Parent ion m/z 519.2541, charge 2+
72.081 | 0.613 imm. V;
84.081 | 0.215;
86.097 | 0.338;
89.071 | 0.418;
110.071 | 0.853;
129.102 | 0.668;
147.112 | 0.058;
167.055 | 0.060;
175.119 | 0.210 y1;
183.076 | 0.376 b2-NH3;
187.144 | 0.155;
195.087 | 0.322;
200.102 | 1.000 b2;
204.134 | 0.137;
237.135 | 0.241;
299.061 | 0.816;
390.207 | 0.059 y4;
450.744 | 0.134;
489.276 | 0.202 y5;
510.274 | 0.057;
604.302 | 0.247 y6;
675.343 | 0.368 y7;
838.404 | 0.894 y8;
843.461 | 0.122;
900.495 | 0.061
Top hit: AQYADVASGR
Certainty: high, 99%
Modified residues: none
Share of listed intensity explained: 46%
Bond coverage: 6 of 9
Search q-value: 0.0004
Protein match: D-aminoacyl-tRNA deacylase (dtd, Q88D02)
Neutral mass: 1036.494 Da

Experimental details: Taxon: Pseudomonas putida KT2440. Sample details: strain: PaW85 (KT2440 isogenic); material: whole cells; genotype: wild type; medium: M9 glucose + casamino acids; time: mid-log phase. Proteins were cut into peptides with trypsin. MS used: LTQ Orbitrap XL.